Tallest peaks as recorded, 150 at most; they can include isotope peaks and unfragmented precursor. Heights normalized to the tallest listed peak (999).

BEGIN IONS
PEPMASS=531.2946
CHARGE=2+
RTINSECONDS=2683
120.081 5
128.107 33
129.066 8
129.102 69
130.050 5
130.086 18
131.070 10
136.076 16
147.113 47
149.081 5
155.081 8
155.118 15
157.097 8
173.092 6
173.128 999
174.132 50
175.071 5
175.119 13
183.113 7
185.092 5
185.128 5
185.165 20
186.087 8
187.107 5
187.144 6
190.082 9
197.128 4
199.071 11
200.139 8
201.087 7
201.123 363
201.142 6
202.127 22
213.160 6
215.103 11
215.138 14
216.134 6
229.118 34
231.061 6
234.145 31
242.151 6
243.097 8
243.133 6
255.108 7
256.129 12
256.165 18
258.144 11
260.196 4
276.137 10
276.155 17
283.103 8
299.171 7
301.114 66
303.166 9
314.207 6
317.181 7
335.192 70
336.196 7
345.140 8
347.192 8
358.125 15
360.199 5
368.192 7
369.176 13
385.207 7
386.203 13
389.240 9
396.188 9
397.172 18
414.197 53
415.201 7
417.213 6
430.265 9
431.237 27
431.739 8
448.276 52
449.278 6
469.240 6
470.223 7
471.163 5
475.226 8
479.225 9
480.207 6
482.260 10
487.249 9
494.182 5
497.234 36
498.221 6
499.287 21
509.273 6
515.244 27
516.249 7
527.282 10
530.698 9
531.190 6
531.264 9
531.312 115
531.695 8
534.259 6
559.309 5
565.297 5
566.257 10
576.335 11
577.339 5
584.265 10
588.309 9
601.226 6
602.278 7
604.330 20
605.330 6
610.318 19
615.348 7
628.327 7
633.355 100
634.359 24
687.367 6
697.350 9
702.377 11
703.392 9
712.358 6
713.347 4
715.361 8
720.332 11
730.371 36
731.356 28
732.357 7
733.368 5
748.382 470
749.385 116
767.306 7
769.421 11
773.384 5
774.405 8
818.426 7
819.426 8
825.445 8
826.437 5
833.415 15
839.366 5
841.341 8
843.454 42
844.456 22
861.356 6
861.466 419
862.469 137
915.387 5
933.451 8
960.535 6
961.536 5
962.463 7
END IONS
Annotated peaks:
- 147.113: y1 +K
- 234.145: y2 +S
- 335.192: y3 +T
- 448.276: y4 +L
- 576.335: y5 +Q
- 633.355: y6 +G
- 317.181: y6^2+
- 748.382: y7 +N(deam)
- 861.466: y8 +I
- 431.237: y8^2+
- 960.535: y9 +V
- 201.123: b2 +TV
- 314.207: b3 +I
- 129.102: y1-H2O
- 130.086: y1-NH3
- 216.134: y2-H2O
- 430.265: y4-H2O
- 559.309: y5-NH3
- 615.348: y6-H2O
- 730.371: y7-H2O
- 731.356: y7-NH3
- 843.454: y8-H2O
- 183.113: b2-H2O
- 173.128: a2
- 185.165: int. VI-CO
- 186.087: int. GQ
- 187.144: int. LT-CO
- 197.128: int. LT-H2O
- 213.160: int. VI
- 215.138: int. LT
- 229.118: int. IN(deam)
- 242.151: int. QL
- 299.171: int. GQL
- 301.114: int. N(deam)GQ
- 385.207: int. VIN(deam)G
- 414.197: int. IN(deam)GQ
- 174.132: a2 M+1
- 202.127: b2 M+1
- 336.196: y3 M+1
- 415.201: int. IN(deam)GQ M+1
- 431.739: y8^2+ M+1
- 449.278: y4 M+1
- 577.339: y5 M+1
- 634.359: y6 M+1
- 732.357: y7-NH3 M+1
- 749.385: y7 M+1
- 844.456: y8-H2O M+1
- 862.469: y8 M+1
- 961.536: y9 M+1
Match: TVIN(deam)GQLTSK
Certainty: 99%
Modifications: deamidation on N4
Formula: C45H80N12O17
Calculated mass: 1060.5764 Da
Precursor mass error: -1.7 ppm
Share of listed intensity explained: 77%
Bond coverage: 9 of 9
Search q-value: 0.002
Protein's organism: Marchantia polymorpha
Observed mass: 1060.575 Da
Order taken from the database: none

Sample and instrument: The sample under study is from Marchantia polymorpha. The protein sample was treated with trypsin for digestion. Measured on Orbitrap Exploris 480 (HCD).